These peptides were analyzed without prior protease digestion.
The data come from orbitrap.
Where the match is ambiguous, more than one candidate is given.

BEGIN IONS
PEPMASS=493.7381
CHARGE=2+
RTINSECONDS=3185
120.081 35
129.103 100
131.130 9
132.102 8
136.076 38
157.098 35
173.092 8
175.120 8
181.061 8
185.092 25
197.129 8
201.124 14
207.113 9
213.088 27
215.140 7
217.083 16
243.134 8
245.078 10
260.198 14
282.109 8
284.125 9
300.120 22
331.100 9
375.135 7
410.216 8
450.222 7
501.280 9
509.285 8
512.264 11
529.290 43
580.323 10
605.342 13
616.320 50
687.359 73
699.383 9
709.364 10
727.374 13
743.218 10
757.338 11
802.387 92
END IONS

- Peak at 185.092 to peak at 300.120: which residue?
  The match is aspartate (D): gap 115.028, residue mass 115.027.

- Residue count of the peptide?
  Number of residues: 9.

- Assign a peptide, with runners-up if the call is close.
  SPDASPARW
Confidence: 99%

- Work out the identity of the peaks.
  157.098 a_2
185.092 b_2
213.088 internal-PD
282.109 b_3-H2O
284.125 internal-PDA
300.120 b_3
450.222 y_8^2
512.264 y_4-NH3
529.290 y_4
616.320 y_5
687.359 y_6
802.387 y_7

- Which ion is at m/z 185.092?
  What appears at m/z 185.092 is b_2, namely the first 2 residues (SP), charge 1+.

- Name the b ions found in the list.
  b2 and b3.

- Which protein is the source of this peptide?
  Ninjurin-1 (NINJ1, Q92982), residues 21 to 29.